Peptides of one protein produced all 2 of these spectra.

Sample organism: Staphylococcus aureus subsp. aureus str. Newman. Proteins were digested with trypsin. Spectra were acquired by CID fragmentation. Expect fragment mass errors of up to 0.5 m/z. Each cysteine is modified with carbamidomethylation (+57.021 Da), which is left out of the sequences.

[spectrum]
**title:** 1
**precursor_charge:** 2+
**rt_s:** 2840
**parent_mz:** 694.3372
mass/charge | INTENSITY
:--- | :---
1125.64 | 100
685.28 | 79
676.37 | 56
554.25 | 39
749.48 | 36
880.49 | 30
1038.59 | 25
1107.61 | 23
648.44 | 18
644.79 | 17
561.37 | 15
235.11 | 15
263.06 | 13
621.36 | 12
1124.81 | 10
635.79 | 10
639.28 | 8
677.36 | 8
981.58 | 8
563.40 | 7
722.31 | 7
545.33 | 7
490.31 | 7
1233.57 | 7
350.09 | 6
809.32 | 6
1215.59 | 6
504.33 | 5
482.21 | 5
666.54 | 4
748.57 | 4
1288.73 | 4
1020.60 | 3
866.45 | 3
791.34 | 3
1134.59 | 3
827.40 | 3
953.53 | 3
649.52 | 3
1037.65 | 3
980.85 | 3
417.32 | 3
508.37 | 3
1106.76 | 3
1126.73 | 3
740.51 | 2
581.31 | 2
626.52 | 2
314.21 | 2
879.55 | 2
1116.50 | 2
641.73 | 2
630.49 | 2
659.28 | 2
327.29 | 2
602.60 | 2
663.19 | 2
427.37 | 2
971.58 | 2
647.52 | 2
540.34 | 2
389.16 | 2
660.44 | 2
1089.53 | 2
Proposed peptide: VYSGTMTSGSYVK(+8.01) 0.99
Fragment matches:
1125.64  y11
685.28  precursor-H2O²⁺
554.25  y11-H2O²⁺
749.48  y7
880.49  y8
1038.59  y10
1107.61  y11-H2O
648.44  y6
644.79  y12²⁺
561.37  y5
235.11  a2
263.06  b2
621.36  b6-H2O
635.79  y12-H2O²⁺
639.28  b6
981.58  y9
563.40  y11²⁺
722.31  b7-H2O
490.31  b5-H2O
1233.57  b12
350.09  b3
809.32  b8-H2O
1215.59  b12-H2O
504.33  y4
1288.73  y12
1020.60  y10-H2O
866.45  b9-H2O
1134.59  b11
827.40  b8
953.53  b10-H2O
649.52  y6 iso1
417.32  y3
508.37  b5
1126.73  y11 iso1
740.51  b7
1116.50  b11-H2O
630.49  y6-H2O
389.16  b4-H2O

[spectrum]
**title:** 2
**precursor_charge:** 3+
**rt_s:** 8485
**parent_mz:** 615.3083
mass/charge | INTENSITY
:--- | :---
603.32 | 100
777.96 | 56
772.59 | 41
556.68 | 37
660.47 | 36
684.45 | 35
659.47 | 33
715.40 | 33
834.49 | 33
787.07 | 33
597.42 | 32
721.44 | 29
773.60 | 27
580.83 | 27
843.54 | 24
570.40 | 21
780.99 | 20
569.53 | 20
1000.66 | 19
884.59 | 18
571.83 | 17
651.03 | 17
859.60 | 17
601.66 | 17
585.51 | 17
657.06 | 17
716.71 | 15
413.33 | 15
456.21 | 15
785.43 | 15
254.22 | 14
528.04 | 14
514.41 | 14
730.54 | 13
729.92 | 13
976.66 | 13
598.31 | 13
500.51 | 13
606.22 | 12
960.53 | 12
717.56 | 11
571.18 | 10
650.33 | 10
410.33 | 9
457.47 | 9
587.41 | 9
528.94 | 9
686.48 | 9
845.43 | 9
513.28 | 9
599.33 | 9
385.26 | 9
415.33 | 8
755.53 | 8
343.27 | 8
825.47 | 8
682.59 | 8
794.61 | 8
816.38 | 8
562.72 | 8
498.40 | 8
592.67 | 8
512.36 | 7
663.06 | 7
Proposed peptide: ASLIEAVAETSDELMEK(+8.01) 0.99
Fragment matches:
772.59  y6
684.45  b7
715.40  b14²⁺
787.07  y14²⁺
580.83  y10²⁺
843.54  y15²⁺
780.99  b15²⁺
884.59  b9
859.60  y7
585.51  b6
528.04  b11-H2O²⁺
514.41  b5
730.54  y13²⁺
960.53  y8
415.33  y3
755.53  b8 or y6-NH3

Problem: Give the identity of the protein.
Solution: Elongation factor G (fusA, A6QEJ9).

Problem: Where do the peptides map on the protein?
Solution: ASLIEAVAETSDELMEK (212-228), VYSGTMTSGSYVK (330-342).

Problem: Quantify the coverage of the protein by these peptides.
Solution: They cover 4% of the protein, 30 of its 693 residues.